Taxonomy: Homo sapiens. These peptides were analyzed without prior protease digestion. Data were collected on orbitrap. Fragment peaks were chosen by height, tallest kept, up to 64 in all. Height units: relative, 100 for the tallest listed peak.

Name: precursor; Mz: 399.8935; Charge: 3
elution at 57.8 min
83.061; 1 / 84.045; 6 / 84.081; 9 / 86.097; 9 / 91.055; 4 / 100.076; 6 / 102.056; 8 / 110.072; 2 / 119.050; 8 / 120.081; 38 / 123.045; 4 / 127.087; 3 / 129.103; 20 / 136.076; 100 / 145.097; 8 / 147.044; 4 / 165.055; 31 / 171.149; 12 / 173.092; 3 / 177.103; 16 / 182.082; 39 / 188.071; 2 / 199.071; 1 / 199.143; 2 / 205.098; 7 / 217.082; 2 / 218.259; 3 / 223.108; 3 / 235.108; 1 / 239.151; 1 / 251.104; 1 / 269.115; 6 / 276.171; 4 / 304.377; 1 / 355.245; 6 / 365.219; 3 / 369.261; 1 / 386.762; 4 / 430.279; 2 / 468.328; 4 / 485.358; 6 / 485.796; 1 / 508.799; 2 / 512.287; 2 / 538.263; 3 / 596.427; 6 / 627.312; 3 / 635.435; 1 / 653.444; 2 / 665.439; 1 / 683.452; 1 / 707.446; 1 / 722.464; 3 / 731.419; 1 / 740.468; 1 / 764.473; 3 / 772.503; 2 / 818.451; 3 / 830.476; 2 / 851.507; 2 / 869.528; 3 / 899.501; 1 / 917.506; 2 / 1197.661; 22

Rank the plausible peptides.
{"VVRLKGFESY": "confident"}

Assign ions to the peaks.
imm. E-H2O (84.045); imm. K-NH3 (84.081); imm. L/I (86.097); imm. E (102.056); imm. F (120.081); imm. Y (136.076); a2 (171.149); internal-GF-CO (177.103); y1 (182.082); internal-ES-H2O (199.071); b2 (199.143); internal-GF (205.098); internal-ES (217.082); y2-H2O (251.104); y2 (269.115); b3 (355.245); internal-VRL (369.261); b4 (468.328); b9++ (508.799); b5 (596.427); b6-H2O (635.435); b6 (653.444); p (1197.661)